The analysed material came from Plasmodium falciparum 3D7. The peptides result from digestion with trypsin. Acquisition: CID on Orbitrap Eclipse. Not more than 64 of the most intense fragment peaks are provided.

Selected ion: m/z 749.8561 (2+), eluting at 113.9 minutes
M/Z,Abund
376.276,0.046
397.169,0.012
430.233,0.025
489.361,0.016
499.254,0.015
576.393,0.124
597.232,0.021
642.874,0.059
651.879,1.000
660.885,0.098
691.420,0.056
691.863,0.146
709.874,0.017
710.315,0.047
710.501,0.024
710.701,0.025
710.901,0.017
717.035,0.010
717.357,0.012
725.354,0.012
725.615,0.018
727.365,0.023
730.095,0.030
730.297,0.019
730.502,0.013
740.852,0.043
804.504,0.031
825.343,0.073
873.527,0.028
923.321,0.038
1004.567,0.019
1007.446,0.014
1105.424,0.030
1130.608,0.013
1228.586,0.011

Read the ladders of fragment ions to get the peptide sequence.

Precursor m/z = 749.8561, charge = 2+, neutral mass = 1497.698 Da.

y series, read from the C-terminus, beginning at water plus a proton (19.018):
y1 376.276: +357.258 = K(+229.16)
y2 489.361: +113.085 = L/I
y3 576.393: +87.032 = S
y4 691.420: +115.027 = D
y5 804.504: +113.084 = L/I
What remains between the final y ion and the whole peptide (MH+)? 694.20 = residues left unassigned

The b series goes from the N-terminus, and its starting value is a proton (1.007):
b1 397.169: +396.162 = S(+79.97) with the terminal +229.16
b(n) 923.321: +526.152 = residues left unassigned
Step from the final b ion to the whole peptide (MH+ - H2O): 557.37 = residues left unassigned

Across the two ladders, b 397.169 to the complement of y 804.504: 298.04 = residues left unassigned

Putting the steps together: (+229.16)-S(+79.97){298.04}LDSLK(+229.16). This is not a full sequence. I and L are not distinguished.

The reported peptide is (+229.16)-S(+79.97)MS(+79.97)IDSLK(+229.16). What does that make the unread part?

MS(+79.97) accounts for the 298.04 gap (calc. 298.039).
Total: 1497.696 Da calculated, 1497.698 Da from the precursor.

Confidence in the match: 0.99
Peak identities: 576.393 y3; 825.343 b5-98; 691.420 y4; 710.315 b4-98; 376.276 y1; 740.852 prec-18^2; 923.321 b5; 804.504 y5; 1105.424 b7-18; 873.527 y6-98; 430.233 b2-98; 597.232 b3-98; 1004.567 y7-98; 489.361 y2; 397.169 b1